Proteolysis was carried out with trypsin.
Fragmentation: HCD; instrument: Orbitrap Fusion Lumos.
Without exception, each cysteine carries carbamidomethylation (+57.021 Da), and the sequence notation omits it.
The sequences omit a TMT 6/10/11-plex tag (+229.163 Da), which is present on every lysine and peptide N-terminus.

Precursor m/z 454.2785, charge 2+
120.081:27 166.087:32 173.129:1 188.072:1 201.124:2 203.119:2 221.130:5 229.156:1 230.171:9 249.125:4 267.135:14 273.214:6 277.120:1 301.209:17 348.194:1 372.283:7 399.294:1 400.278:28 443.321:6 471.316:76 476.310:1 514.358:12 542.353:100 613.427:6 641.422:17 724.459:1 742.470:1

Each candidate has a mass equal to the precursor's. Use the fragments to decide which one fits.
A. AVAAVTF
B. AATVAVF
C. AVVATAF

A, which is AVAAVTF. In terms of matched b and y ions, the counts are 8 for A, 3 for B and 4 for C.

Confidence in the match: very high
Matched peaks:
imm F	120.081
y_1	166.087
int VT-28	173.129
int VT	201.124
whole tag	230.171
y_2-18	249.125
y_2	267.135
a_1	273.214
b_1	301.209
y_3-18	348.194
a_2	372.283
b_2	400.278
a_3	443.321
b_3	471.316
a_4	514.358
b_4	542.353
a_5	613.427
b_5	641.422
b_6-18	724.459
b_6	742.470